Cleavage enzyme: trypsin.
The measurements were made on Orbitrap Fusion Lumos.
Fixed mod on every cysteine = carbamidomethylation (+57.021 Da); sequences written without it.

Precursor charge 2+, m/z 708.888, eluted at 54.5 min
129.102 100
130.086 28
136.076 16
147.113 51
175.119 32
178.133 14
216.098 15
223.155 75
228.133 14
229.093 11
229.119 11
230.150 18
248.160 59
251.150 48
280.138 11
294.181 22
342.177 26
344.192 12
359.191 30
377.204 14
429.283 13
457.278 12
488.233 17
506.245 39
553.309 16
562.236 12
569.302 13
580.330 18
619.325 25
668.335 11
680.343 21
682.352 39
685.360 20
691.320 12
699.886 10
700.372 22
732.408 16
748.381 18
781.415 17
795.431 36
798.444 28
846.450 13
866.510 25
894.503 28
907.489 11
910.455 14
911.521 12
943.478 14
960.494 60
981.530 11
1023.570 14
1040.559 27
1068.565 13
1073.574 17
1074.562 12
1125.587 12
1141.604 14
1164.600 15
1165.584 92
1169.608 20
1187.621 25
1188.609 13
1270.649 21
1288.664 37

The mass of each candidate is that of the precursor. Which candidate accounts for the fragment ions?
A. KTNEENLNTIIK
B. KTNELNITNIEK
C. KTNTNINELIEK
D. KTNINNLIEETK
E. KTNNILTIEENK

D; KTNINNLIEETK. Matched b and y ions: 7 for A, 9 for B, 8 for C, 20 for D and 8 for E.

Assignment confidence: very strong, 99%
Peaks accounted for:
129.102,y(1)-H2O
960.494,y(8)
248.160,y(2)
147.113,y(1)
506.245,y(4)
1288.664,y(11)
359.191,y(3)-H2O
894.503,b(8)-NH3
798.444,b(7)
130.086,y(1)-NH3
1040.559,b(9)
342.177,int. NIN
1187.621,y(10)
619.325,y(5)
700.372,precursor-NH3 2+
1270.649,b(11)
1169.608,b(10)
685.360,b(6)
230.150,b(2)
488.233,y(4)-H2O
781.415,b(7)-NH3
1073.574,y(9)
553.309,b(5)-H2O
732.408,y(6)
216.098,int. TN
377.204,y(3)
943.478,y(8)-NH3
228.133,int. NI
846.450,y(7)
429.283,a(4)
911.521,b(8)
457.278,b(4)
344.192,b(3)
668.335,b(6)-NH3
229.093,int. NN
699.886,precursor-H2O 2+